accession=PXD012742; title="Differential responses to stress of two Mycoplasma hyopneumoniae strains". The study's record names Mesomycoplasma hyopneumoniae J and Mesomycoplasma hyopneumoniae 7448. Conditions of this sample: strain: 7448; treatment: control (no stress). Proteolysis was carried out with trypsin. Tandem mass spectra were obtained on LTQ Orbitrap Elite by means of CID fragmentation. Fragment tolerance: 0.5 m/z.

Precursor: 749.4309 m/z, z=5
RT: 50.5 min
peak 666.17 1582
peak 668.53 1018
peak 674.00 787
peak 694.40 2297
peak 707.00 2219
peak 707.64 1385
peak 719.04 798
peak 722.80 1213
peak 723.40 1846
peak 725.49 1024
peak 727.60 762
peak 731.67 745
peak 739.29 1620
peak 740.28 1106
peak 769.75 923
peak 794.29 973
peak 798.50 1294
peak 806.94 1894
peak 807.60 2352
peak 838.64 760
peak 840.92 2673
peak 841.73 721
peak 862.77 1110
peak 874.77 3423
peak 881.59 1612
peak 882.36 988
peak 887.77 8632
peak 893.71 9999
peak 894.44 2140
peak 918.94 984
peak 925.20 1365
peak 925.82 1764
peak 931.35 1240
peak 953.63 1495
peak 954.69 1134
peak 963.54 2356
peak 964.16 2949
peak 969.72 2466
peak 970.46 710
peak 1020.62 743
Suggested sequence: AKEIILGIDLGTTNSVVAIIENQKPVVLENPNGKR
Confidence in the match: 90%
Could also be: -
Calculated monoisotopic mass: 3742.0993 Da
Precursor error: +5.0 ppm
Explained intensity: 8%
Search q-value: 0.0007
Source protein: Chaperone protein DnaK (dnaK, Q4A8U5)
Location: 2-36
Taxon: Mesomycoplasma hyopneumoniae
Neutral mass: 3742.118 Da
Order not fixed by the main ion series: A1-L6, L10-V17, A18-R35
Labelled peaks:
668.53,b6
674.00,y18+++
725.49,b7
838.64,b8
953.63,b9
954.69,b9 isotope